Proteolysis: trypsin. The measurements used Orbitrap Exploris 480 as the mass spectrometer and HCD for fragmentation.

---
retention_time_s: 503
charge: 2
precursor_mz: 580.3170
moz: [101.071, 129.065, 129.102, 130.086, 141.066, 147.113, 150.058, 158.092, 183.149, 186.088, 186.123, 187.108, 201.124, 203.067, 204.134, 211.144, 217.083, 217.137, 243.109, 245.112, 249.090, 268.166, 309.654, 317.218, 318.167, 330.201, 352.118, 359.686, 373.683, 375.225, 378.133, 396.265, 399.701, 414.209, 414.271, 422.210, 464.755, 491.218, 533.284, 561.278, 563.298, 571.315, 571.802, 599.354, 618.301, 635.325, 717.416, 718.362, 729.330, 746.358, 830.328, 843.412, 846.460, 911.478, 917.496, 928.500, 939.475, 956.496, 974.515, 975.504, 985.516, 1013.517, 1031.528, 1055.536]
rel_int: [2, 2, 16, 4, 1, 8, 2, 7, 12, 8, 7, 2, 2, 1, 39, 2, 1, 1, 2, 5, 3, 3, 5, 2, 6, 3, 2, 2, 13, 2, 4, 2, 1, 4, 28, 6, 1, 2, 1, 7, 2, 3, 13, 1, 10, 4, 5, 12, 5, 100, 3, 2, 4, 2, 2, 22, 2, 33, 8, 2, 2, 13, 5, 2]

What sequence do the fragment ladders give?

From precursor m/z 580.3170 and charge 2+, the neutral mass comes to 1158.619 Da.

y series (read from the C-terminus; start 19.018, water plus a proton):
y1 147.113: +128.095 = K
y2 204.134: +57.021 = G
y3 317.218: +113.084 = L/I
y4 414.271: +97.053 = P
y6 599.354: +185.083 = a gap consistent with A + N, or G + Q
The last y ion falls 560.27 short of MH+, which corresponds to an unresolved gap

Take a proton (1.007) as the start and read the b series from the N-terminus:
b 414.209: +413.202 = an unresolved gap
b 561.278: +147.069 = F
b 618.301: +57.023 = G
b 746.358: +128.057 = Q
b 843.412: +97.054 = P
b 956.496: +113.084 = L/I
b 1013.517: +57.021 = G
Beyond the last b ion, up to the whole peptide (MH+, less water): 128.10 = K

From these steps alone: (413.202 Da)FGQPLGK. I and L are not distinguished.

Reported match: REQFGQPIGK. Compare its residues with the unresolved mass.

REQ accounts for the 413.202 gap (calc. 413.202).
Whole peptide: calculated 1158.615 Da, measured 1158.619.

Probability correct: 99%
Labelled peaks:
- 101.07: immonium Q
- 129.10: y1-H2O
- 130.09: y1-NH3
- 147.11: y1
- 158.09: internal GQ-CO
- 183.15: internal PI-CO
- 186.09: internal GQ
- 186.12: y2-H2O
- 187.11: y2-NH3
- 204.13: y2
- 211.14: internal PI
- 268.17: internal PIG
- 309.65: b5²⁺
- 317.22: y3
- 373.68: b6²⁺
- 414.21: b3
- 414.27: y4
- 422.21: b7²⁺
- 533.28: a4
- 561.28: b4
- 571.32: p-H2O²⁺
- 571.80: p-NH3²⁺
- 599.35: y6
- 618.30: b5
- 718.36: a6
- 729.33: b6-NH3
- 746.36: b6
- 843.41: b7
- 928.50: a8
- 939.48: b8-NH3
- 956.50: b8
- 985.52: y9-H2O
- 1013.52: b9